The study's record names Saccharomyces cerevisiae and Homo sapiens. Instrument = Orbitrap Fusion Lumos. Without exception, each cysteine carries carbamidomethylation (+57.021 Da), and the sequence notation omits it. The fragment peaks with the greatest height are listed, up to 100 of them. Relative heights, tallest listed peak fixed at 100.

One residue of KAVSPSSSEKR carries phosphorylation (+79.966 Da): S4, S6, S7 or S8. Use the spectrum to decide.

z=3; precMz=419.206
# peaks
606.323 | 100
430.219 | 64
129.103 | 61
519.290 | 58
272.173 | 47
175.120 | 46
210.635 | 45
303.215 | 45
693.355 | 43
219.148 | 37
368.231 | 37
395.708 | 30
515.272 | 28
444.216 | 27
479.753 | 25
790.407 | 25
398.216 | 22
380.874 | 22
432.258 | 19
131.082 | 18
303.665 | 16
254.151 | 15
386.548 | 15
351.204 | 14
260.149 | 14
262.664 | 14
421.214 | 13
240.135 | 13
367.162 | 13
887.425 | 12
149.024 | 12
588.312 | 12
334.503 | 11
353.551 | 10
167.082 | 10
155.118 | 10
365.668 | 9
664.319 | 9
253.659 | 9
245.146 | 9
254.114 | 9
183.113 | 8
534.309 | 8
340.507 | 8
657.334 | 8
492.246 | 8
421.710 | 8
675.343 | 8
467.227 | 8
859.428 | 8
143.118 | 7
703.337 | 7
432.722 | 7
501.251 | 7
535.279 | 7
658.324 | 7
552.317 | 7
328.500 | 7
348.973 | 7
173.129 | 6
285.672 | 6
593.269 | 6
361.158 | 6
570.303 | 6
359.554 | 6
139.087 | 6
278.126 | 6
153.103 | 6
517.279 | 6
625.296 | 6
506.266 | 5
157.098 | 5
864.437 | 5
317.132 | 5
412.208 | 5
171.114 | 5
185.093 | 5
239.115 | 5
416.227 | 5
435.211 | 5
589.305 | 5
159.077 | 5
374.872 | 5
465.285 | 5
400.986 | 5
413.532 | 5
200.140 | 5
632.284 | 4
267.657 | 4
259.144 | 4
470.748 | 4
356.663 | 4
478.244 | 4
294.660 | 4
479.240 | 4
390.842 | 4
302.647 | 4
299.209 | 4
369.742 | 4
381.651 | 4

Ion evidence (y7^2 at 395.708, y6 at 693.355 and y7 at 790.407) fits S4, not S6. Putting the modification on S4 matches y7^2 at 395.708, y5 at 606.323 and y6 at 693.355; putting it on S7 does not. S4, not S8, is consistent with y4 at 519.290, y5 at 606.323 and y6 at 693.355. KAVS(ph)PSSSEKR, modified at S4.

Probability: 99%
Ions assigned: y5 606.32, y8-H3PO4^2 430.22, y4 519.29, y1 175.12, y2 303.22, y6 693.36, b4-H3PO4 368.23, y7^2 395.71, y10-H3PO4^2 515.27, y9-H3PO4^2 479.75, y7 790.41, y3 432.26, y5^2 303.67, precursor-H3PO4^3 386.55, y4^2 260.15, y5-H2O 588.31, internal PS-H2O 167.08, b2-NH3 183.11, y6-H2O 675.34, y8-H3PO4 859.43, internal AV-CO 143.12, b6-H3PO4 552.32, internal PS-CO 157.10, internal AV 171.11, internal PS 185.09, b5-H3PO4 465.29, precursor-NH3^3 413.53, b2 200.14, b6-H2O 632.28, y5-H2O^2 294.66, b3 299.21